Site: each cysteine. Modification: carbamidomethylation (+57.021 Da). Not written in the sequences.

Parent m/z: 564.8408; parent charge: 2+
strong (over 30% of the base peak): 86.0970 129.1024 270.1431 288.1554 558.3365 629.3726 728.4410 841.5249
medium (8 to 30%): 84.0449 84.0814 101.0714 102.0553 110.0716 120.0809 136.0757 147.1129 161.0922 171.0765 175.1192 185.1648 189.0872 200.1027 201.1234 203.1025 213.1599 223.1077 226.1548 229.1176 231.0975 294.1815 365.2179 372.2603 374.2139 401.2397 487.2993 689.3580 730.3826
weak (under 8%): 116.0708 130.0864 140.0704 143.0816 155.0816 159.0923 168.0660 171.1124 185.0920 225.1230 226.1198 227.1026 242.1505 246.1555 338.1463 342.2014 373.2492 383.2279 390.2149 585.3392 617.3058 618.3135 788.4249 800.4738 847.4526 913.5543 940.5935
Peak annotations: 175.1192 is y1 | 246.1555 is y2 | 374.2139 is y3 | 487.2993 is y4 | 558.3365 is y5 | 629.3726 is y6 | 728.4410 is y7 | 841.5249 is y8 | 940.5935 is y9 | 189.0872 is b2 | 288.1554 is b3 | 401.2397 is b4 | 171.0765 is b2-H2O | 270.1431 is b3-H2O | 383.2279 is b4-H2O | 161.0922 is a2 | 143.0816 is internal AA | 171.1124 is internal VA | 185.1648 is internal VL-CO | 200.1027 is internal QA | 201.1234 is internal TV | 213.1599 is internal VL | 242.1505 is internal LQ | 84.0449 is immonium Q-NH3 | 86.0970 is immonium L/I | 101.0714 is immonium Q
Rank 1: STVLVAALQAR
Posterior probability: 99%
Other contenders: n/a
Modified residues: none
Formula: C49H89N15O15
Precursor mass error: +0.7 ppm
Explained intensity: 64%
Backbone bonds with an ion: 9 of 10
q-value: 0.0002
Protein match: Dolichyl-diphosphooligosaccharide--protein glycosyltransferase 48 kDa subunit (NEMVEDRAFT_v1g186036, A7S5W3)
Residues: 223-233
Taxon: Nematostella vectensis
Residues the ladder does not order: S1-T2

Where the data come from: Organism of origin: Nematostella vectensis. Proteolytic enzyme: trypsin. Instrument: Q Exactive. These are deconvoluted peaks, so an ion of higher charge, the precursor included, can appear at its 1+ m/z.